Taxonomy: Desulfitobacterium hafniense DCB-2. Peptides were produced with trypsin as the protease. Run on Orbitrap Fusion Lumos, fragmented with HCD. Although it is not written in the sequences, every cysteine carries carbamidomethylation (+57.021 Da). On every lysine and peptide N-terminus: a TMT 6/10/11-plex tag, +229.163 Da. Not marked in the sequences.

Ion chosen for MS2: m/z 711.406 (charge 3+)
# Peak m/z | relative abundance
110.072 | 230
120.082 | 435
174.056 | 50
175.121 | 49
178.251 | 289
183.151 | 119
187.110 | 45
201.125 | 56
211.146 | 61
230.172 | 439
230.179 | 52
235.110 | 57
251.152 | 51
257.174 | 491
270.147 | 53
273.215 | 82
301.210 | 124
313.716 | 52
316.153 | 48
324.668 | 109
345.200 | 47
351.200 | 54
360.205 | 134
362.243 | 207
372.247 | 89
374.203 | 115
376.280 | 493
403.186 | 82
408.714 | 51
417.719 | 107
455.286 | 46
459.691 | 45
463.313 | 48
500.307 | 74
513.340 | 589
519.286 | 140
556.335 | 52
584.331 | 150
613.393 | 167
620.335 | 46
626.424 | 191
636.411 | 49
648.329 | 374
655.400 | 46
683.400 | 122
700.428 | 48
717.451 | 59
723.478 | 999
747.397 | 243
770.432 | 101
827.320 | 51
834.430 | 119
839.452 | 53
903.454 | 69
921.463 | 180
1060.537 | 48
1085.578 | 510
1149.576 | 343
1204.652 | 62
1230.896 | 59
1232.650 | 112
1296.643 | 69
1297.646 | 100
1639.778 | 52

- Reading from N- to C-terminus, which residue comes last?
  Lysine [K].

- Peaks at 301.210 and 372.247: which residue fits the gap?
  For a gap of 71.037, the match is alanine (A), with residue mass 71.037.

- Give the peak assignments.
  376.280 → y1 +K
513.340 → y2 +H
257.174 → y2(2+)
626.424 → y3 +L
313.716 → y3(2+)
723.478 → y4 +P
362.243 → y4(2+)
301.210 → b1 +A
372.247 → b2 +A
519.286 → b3 +M(ox)
648.329 → b4 +Q(deam)
747.397 → b5 +V
834.430 → b6 +S
921.463 → b7 +S
1149.576 → b9 +LD
1296.643 → b10 +F
455.286 → b3-64
584.331 → b4-64
683.400 → b5-64
770.432 → b6-64
903.454 → b7-18
1085.578 → b9-64
1232.650 → b10-64
273.215 → a1
620.335 → a4
183.151 → internal-IP-28
187.110 → internal-VS
201.125 → internal-SL
211.146 → internal-IP
251.152 → internal-LH
316.153 → internal-Q(deam)VS
403.186 → internal-Q(deam)VSS
110.072 → immonium H
120.082 → immonium F
230.172 → whole tag
1297.646 → b10 M+1

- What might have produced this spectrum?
  1) AAM(ox)Q(deam)VSSLDFIPLHK, very high, 99%

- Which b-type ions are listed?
  b1, b2, b3, b4, b5, b6, b7, b9 and b10.